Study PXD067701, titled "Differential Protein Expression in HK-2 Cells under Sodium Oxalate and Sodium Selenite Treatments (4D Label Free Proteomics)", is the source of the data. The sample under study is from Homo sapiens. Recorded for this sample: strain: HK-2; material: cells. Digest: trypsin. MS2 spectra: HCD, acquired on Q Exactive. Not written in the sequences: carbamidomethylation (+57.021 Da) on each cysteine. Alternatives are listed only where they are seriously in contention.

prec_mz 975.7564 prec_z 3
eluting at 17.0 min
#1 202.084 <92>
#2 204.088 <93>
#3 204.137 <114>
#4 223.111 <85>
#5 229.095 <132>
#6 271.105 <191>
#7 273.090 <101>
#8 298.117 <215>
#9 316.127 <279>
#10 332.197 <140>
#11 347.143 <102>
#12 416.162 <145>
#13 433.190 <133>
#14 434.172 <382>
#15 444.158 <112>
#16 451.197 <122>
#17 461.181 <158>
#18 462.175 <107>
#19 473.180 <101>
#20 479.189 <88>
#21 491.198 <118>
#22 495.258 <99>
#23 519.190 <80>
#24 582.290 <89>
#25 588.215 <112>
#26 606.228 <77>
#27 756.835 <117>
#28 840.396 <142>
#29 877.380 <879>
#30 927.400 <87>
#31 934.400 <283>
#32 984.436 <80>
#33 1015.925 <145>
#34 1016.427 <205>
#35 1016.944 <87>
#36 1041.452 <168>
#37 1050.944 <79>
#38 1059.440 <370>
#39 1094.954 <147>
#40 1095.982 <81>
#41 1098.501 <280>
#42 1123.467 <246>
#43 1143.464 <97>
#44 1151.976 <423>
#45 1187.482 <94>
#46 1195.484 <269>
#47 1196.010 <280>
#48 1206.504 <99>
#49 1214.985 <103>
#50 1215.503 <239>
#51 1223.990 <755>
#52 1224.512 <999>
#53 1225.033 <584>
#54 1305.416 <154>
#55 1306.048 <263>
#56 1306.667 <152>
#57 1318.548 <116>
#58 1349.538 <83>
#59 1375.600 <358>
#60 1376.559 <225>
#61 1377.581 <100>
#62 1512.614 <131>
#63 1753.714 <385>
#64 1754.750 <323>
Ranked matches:
1. GGNSYGSGGASYNPGSHGGYGGGSGGGSSYQGK (confidence 99%)
Monoisotopic mass: 2924.1982 Da; Share of listed intensity explained: 48%; From protein: Interleukin enhancer-binding factor 3 (ILF3, Q12906); Location: 817-849; Measured neutral mass: 2924.247 Da; Specificity: one end was not made by the enzyme; Residues whose order the peaks leave open: G1-N3, P14-S16, G19-Y20, G25-S28, G32-K33
Peak identities:
#1 202.084 <92> NS internal
#2 204.088 <93> unassigned
#3 204.137 <114> y2
#4 223.111 <85> unassigned
#5 229.095 <132> b3
#6 271.105 <191> unassigned
#7 273.090 <101> unassigned
#8 298.117 <215> b4-H2O
#9 316.127 <279> b4
#10 332.197 <140> y3
#11 347.143 <102> unassigned
#12 416.162 <145> unassigned
#13 433.190 <133> unassigned
#14 434.172 <382> unassigned
#15 444.158 <112> unassigned
#16 451.197 <122> a5
#17 461.181 <158> b5-H2O
#18 462.175 <107> unassigned
#19 473.180 <101> unassigned
#20 479.189 <88> b5
#21 491.198 <118> unassigned
#22 495.258 <99> y4
#23 519.190 <80> b6-NH3
#24 582.290 <89> y5
#25 588.215 <112> unassigned
#26 606.228 <77> unassigned
#27 756.835 <117> y17(2+)
#28 840.396 <142> y9
#29 877.380 <879> y20(2+)
#30 927.400 <87> y10
#31 934.400 <283> y21(2+)
#32 984.436 <80> y11
#33 1015.925 <145> y22(2+)
#34 1016.427 <205> y22(2+) iso1
#35 1016.944 <87> unassigned
#36 1041.452 <168> y12
#37 1050.944 <79> y23-NH3(2+)
#38 1059.440 <370> y23(2+)
#39 1094.954 <147> y24(2+)
#40 1095.982 <81> unassigned
#41 1098.501 <280> y13
#42 1123.467 <246> y25(2+)
#43 1143.464 <97> y26-NH3(2+)
#44 1151.976 <423> y26(2+)
#45 1187.482 <94> unassigned
#46 1195.484 <269> y27(2+)
#47 1196.010 <280> unassigned
#48 1206.504 <99> unassigned
#49 1214.985 <103> unassigned
#50 1215.503 <239> y28-NH3(2+)
#51 1223.990 <755> unassigned
#52 1224.512 <999> unassigned
#53 1225.033 <584> unassigned
#54 1305.416 <154> unassigned
#55 1306.048 <263> unassigned
#56 1306.667 <152> unassigned
#57 1318.548 <116> y15
#58 1349.538 <83> unassigned
#59 1375.600 <358> y16
#60 1376.559 <225> unassigned
#61 1377.581 <100> unassigned
#62 1512.614 <131> unassigned
#63 1753.714 <385> unassigned
#64 1754.750 <323> unassigned